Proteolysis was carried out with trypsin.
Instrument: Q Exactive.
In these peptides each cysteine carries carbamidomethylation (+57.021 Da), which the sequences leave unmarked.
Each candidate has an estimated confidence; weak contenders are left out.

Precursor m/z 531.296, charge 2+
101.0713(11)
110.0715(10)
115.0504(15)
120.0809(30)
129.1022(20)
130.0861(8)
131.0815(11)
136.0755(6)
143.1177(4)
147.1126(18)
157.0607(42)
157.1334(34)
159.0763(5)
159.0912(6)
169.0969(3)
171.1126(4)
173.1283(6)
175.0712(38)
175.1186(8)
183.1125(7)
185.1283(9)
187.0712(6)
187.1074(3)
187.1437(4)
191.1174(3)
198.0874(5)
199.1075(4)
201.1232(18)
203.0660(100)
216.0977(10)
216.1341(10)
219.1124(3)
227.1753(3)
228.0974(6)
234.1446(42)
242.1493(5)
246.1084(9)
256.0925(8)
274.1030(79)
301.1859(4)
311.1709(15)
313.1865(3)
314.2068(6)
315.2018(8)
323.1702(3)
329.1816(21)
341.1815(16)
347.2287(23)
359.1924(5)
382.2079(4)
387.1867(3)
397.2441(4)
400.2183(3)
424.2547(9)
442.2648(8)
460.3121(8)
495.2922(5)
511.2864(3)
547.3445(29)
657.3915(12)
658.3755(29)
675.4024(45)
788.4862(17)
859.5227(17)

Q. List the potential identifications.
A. SDAIQSLLSK (99%)

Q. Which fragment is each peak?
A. y1 = 147.1126 | y2 = 234.1446 | y3 = 347.2287 | y4 = 460.3121 | y5 = 547.3445 | y6 = 675.4024 | y7 = 788.4862 | y8 = 859.5227 | b2 = 203.0660 | b3 = 274.1030 | b4 = 387.1867 | y1-H2O = 129.1022 | y1-NH3 = 130.0861 | y2-H2O = 216.1341 | y6-H2O = 657.3915 | y6-NH3 = 658.3755 | b3-H2O = 256.0925 | a2 = 175.0712 | a3 = 246.1084 | a4 = 359.1924 | internal AI-CO = 157.1334 | internal DA-CO = 159.0763 | internal SL-CO = 173.1283 | internal SL-H2O = 183.1125 | internal AI = 185.1283 | internal DA = 187.0712 | internal QS-H2O = 198.0874 | internal SL = 201.1232 | internal QS = 216.0977 | internal LL = 227.1753 | internal IQ = 242.1493 | internal IQS-H2O = 311.1709 | internal AIQ = 313.1865 | internal SLL = 314.2068 | internal IQS = 329.1816 | internal AIQS = 400.2183 | internal IQSL = 442.2648 | imm Q = 101.0713

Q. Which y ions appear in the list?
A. y1, y2, y3, y4, y5, y6, y7 and y8.

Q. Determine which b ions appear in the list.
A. b2, b3 and b4.

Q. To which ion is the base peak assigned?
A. m/z 203.0660 is assigned as b2, that is, the first 2 residues (SD), charge 1+.